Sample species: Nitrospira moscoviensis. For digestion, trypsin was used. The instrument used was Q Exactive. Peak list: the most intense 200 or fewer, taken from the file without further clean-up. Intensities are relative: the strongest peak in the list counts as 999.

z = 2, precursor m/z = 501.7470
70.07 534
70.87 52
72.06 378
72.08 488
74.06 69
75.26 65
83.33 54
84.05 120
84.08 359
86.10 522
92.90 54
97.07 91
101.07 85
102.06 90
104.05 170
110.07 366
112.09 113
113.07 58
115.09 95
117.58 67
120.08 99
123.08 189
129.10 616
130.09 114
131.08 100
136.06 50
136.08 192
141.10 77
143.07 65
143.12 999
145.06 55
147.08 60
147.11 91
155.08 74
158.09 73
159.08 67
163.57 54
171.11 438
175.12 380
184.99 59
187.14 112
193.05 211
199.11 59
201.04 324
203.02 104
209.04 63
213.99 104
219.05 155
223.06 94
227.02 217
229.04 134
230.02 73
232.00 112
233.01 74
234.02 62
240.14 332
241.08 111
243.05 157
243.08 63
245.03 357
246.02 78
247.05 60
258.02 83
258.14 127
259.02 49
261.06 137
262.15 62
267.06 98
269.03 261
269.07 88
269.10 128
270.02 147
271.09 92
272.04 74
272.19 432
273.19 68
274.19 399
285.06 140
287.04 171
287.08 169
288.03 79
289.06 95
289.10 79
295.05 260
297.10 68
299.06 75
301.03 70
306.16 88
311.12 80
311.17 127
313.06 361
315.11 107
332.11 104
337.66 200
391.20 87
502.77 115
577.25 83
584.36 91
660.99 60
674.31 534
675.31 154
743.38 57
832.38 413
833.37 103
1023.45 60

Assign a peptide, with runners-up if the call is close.
AVSAPGESER (confidence 99%)

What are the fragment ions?
175.12: y1; 391.20: y3; 674.31: y6; 337.66: y6^2; 832.38: y8; 171.11: b2; 258.14: b3; 158.09: y1-NH3; 240.14: b3-H2O; 311.17: b4-H2O; 143.12: a2; 70.07: immonium P; 72.08: immonium V; 84.05: immonium E-H2O; 102.06: immonium E; 112.09: immonium R-NH3; 675.31: y6+i

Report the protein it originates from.
ATP-binding protein (NITMOv2_0506, A0A0K2G8N2), residues 647 to 656.

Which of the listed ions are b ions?
b2 and b3.